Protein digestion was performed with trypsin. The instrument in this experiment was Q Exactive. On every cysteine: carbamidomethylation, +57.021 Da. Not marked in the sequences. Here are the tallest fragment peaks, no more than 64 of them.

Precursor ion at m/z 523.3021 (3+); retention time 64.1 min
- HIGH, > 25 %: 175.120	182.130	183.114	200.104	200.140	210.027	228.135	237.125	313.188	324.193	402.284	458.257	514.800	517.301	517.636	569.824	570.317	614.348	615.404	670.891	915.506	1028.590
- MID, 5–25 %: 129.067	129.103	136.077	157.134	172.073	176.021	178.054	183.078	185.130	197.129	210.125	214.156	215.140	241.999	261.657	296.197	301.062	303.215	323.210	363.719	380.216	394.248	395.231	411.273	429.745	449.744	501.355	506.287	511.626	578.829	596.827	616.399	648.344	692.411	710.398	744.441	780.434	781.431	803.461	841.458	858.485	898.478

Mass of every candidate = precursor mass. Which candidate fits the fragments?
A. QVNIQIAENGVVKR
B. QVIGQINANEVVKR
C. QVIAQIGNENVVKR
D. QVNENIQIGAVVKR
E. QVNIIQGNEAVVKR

Result: C, QVIAQIGNENVVKR.

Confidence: 99%
Interpreted peaks:
915.506: y8
200.140: a2
458.257: y8^2
570.317: y10-NH3^2
514.800: y9^2
200.104: int(AQ)
614.348: y11^2
1028.590: y9
517.636: prec-H2O^3 M+1
175.120: y1
615.404: y5
402.284: y3
324.193: b3-NH3
313.188: int(IAQ)
517.301: prec-H2O^3
228.135: b2
569.824: y10-H2O^2
670.891: y12^2
744.441: y6
898.478: y8-NH3
858.485: y7
210.125: b2-H2O
395.231: b4-NH3
578.829: y10^2
394.248: b4-H2O
157.134: int(IA-CO)
303.215: y2
185.130: int(IA)
501.355: y4
323.210: b3-H2O
363.719: y6-H2O^2
429.745: y7^2
841.458: y7-NH3
172.073: int(GN)
449.744: y8-NH3^2
692.411: b7-H2O
506.287: y9-NH3^2